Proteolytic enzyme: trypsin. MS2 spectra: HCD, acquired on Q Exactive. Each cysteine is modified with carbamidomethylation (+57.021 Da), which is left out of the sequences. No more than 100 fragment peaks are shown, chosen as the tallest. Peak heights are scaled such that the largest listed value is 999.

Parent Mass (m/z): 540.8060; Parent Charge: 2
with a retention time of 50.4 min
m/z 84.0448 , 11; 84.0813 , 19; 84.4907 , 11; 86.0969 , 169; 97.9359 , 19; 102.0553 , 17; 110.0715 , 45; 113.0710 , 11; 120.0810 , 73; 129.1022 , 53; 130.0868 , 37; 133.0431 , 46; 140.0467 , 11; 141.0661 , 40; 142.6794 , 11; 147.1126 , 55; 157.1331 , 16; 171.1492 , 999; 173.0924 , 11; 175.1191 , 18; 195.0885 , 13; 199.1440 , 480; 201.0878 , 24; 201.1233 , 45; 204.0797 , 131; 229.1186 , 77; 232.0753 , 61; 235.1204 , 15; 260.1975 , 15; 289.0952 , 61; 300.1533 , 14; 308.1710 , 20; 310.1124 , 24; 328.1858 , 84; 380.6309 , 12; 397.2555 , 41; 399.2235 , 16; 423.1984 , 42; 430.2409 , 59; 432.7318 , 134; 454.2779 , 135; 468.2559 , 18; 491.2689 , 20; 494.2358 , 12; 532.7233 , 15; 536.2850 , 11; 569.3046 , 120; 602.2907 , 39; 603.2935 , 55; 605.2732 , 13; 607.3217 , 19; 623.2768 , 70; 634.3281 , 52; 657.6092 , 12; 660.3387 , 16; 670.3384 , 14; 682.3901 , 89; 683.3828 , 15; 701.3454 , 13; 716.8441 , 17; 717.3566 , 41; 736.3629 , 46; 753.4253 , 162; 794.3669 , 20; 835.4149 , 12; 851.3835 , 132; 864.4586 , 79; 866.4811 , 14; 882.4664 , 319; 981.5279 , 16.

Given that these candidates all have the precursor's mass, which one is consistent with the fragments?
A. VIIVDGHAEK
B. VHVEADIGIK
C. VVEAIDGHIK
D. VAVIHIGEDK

Select C (VVEAIDGHIK).

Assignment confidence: 0.99
Annotated peaks: 84.0448 is imm(E-H2O) | 84.0813 is imm(K-NH3) | 86.0969 is imm(L/I) | 102.0553 is imm(E) | 110.0715 is imm(H) | 129.1022 is y1-H2O | 130.0868 is y1-NH3 | 147.1126 is y1 | 171.1492 is a2 | 173.0924 is internal EA-CO | 195.0885 is internal GH | 199.1440 is b2 | 201.0878 is internal EA | 201.1233 is internal VE-CO | 229.1186 is internal VE | 260.1975 is y2 | 300.1533 is internal VEA | 308.1710 is internal GHI | 310.1124 is internal DGH | 328.1858 is b3 | 397.2555 is y3 | 399.2235 is b4 | 423.1984 is internal IDGH | 432.7318 is y8-H2O(2+) | 454.2779 is y4 | 491.2689 is y9(2+) | 569.3046 is y5 | 682.3901 is y6 | 753.4253 is y7 | 864.4586 is y8-H2O | 882.4664 is y8 | 981.5279 is y9